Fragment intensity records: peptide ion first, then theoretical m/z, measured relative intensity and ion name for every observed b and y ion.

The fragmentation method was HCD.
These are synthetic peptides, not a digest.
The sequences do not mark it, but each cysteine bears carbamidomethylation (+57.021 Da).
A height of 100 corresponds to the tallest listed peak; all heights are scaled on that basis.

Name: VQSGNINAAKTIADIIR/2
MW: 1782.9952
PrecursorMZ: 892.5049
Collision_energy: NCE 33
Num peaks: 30
175.12 28 y1+
228.13 51 b2+
288.20 8 y2+
315.17 9 b3+
372.19 11 b4+
401.29 61 y3+
465.29 2 y8++
486.23 13 b5+
516.31 12 y4+
587.35 28 y5+
593.35 11 y11++
599.31 14 b6+
649.89 9 y12++
700.44 22 y6+
706.91 8 y13++
713.36 2 b7+
735.43 17 y14++
778.94 53 y15++
801.48 65 y7+
842.97 13 y16++
855.43 2 b9+
929.58 46 y8+
1000.61 60 y9+
1071.65 49 y10+
1185.69 100 y11+
1298.78 24 y12+
1383.72 6 b14+
1412.82 6 y13+
1469.84 10 y14+
1556.88 29 y15+

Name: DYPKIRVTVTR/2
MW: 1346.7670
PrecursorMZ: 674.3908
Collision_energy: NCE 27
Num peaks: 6
175.12 5 y1+
276.17 1 y2+
535.35 5 y9++
575.35 1 y5+
616.88 100 y10++
1173.66 1 b10+

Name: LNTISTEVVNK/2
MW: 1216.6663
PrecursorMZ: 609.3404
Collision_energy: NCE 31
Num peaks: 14
147.11 5 y1+
228.13 45 b2+
261.16 24 y2+
329.18 33 b3+
360.22 18 y3+
442.27 2 b4+
459.29 11 y4+
588.34 6 y5+
689.38 15 y6+
759.39 2 b7+
776.41 100 y7+
889.50 32 y8+
990.55 46 y9+
1104.59 11 y10+

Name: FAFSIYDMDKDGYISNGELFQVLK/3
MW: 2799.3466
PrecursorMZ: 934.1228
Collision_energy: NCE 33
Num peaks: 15
147.11 34 y1+
219.11 100 b2+
244.17 10 y4++
260.20 35 y2+
359.27 19 y3+
366.18 25 b3+
453.21 25 b4+
487.32 27 y4+
566.30 12 b5+
634.39 30 y5+
747.48 26 y6+
933.54 34 y8+
1047.58 22 y9+
1134.62 71 y10+
1247.70 17 y11+

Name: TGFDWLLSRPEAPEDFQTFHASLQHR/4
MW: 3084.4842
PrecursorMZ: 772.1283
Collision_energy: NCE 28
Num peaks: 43
159.08 29 b2+
175.12 10 y1+
306.14 19 b3+
312.18 3 y2+
421.17 42 b4+
424.73 14 y7++
440.24 4 y3+
498.26 5 y8++
538.78 5 b9++
548.79 6 y9++
553.32 3 y4+
571.61 11 y14+++
607.25 14 b5+
612.82 1 y10++
640.35 12 y5+
670.65 3 y17+++
686.35 17 y11++
687.35 8 b12++
711.39 17 y6+
720.34 12 b6+
722.69 14 y18+++
743.86 5 y12++
751.70 56 y19+++
789.39 100 y20+++
808.38 3 y13++
827.09 87 y21+++
833.42 4 b7+
848.45 13 y7+
856.91 16 y14++
857.91 8 b15++
889.11 53 y22+++
892.43 5 y15++
920.45 2 b8+
927.46 65 y23+++
956.95 1 y16++
971.13 3 b25+++
976.48 19 y24+++
995.49 19 y25+++
1005.48 16 y17++
1076.55 3 b9+
1096.56 4 y9+
1224.62 2 y10+
1373.68 2 b12+

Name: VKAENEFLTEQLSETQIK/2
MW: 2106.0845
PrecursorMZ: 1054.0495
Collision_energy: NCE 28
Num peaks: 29
147.11 11 y1+
228.17 17 b2+
260.20 15 y2+
299.21 11 b3+
388.26 13 y3+
428.25 12 b4+
489.30 32 y4+
618.35 19 y5+
671.34 23 b6+
705.38 52 y6+
818.46 31 y7+
860.43 11 b15++
924.45 8 b16++
931.49 50 b8+
946.52 42 y8+
1004.52 42 y17++
1032.54 22 b9+
1075.56 46 y9+
1161.58 21 b10+
1176.61 100 y10+
1289.69 84 y11+
1402.72 25 b12+
1436.76 61 y12+
1565.81 15 y13+
1618.80 9 b14+
1679.85 34 y14+
1719.84 10 b15+
1808.89 17 y15+
1879.93 32 y16+